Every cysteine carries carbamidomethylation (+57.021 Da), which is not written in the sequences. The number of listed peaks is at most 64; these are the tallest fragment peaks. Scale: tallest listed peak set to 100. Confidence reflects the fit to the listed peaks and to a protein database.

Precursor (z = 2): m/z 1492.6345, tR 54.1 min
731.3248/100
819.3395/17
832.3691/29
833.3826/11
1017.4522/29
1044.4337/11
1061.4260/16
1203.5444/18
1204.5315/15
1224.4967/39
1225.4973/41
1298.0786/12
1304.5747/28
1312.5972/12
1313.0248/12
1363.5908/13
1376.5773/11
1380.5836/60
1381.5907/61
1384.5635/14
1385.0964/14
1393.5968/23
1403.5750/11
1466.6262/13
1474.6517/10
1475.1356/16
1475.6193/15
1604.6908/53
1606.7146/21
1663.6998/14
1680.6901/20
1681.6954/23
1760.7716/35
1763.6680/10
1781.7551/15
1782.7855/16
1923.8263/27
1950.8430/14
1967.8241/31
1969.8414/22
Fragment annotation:
- y6, 731.3248
- y7 +T, 832.3691
- y9 +NA, 1017.4522
- y10 +W, 1203.5444
- y11 +T, 1304.5747
- y14 +DNA, 1604.6908
- y16 +GV, 1760.7716
- y17 +Y, 1923.8263
- b6, 819.3395
- b8 +NQ, 1061.4260
- b9 +Y, 1224.4967
- b11 +GV, 1380.5836
- b14 +DNA, 1680.6901
- b15 +T, 1781.7551
- b16 +W, 1967.8241
- b9 M+1, 1225.4973
- b11 M+1, 1381.5907
- b14 M+1, 1681.6954
Proposed sequence: EQDPYWNQYGVDNATWNATPSTTYY
Certainty: very likely, 90%
Modified residues: none
Formula: C135H178N32O46
Calculated mass: 2983.2573 Da
Error: -1.0 ppm
Observed mass: 2983.254 Da

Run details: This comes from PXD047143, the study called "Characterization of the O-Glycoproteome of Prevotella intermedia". Organism(s): Prevotella intermedia ATCC 25611 = DSM 20706. Sample details: strain: ATCC 25611. The sample was digested using trypsin. Spectrometer: Orbitrap Fusion Lumos.